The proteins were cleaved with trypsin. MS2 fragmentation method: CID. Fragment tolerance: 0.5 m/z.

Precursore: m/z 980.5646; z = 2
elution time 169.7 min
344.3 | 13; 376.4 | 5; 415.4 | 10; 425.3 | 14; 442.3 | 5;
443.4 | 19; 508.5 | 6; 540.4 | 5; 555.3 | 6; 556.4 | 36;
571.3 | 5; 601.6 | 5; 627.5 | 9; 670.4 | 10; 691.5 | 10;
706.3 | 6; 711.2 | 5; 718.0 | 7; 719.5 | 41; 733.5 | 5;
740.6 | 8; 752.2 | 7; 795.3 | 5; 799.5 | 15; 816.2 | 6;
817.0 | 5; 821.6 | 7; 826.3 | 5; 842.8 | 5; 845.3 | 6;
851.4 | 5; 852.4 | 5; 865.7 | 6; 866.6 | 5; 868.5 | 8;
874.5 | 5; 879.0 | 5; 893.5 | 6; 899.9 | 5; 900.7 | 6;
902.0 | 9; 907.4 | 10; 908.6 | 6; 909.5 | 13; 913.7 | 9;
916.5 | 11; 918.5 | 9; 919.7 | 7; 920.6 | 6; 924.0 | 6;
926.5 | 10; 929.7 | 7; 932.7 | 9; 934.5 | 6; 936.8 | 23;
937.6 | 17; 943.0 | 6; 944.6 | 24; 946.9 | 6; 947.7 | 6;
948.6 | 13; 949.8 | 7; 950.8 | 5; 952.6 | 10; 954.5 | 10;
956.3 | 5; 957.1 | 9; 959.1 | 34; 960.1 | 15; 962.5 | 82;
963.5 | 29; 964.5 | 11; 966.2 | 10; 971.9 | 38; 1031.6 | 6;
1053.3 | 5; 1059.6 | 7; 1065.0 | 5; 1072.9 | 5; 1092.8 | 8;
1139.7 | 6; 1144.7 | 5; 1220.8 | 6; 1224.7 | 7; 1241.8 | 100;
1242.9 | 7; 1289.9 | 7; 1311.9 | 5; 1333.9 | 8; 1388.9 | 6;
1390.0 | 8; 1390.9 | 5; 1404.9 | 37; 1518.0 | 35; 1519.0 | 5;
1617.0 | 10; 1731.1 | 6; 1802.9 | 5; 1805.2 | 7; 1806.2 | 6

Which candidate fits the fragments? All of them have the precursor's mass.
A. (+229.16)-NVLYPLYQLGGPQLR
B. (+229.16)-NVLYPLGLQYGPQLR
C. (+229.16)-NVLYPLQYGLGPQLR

A, (+229.16)-NVLYPLYQLGGPQLR. For the b and y ions, the match counts are 19 for A, 14 for B and 15 for C.

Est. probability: 0.99
Marked peaks:
344.3 → b1
415.4 → a2
425.3 → b2-H2O
443.4 → b2
556.4 → b3
627.5 → y6
691.5 → a4
719.5 → b4
740.6 → y7
799.5 → b5-NH3
868.5 → y8
929.7 → b6
971.9 → precursor-H2O^2+
1031.6 → y9
1092.8 → b7
1144.7 → y10
1220.8 → b8
1224.7 → y11-NH3
1241.8 → y11
1242.9 → y11 M+1
1333.9 → b9
1390.9 → b10
1404.9 → y12
1518.0 → y13
1519.0 → y13 M+1
1617.0 → y14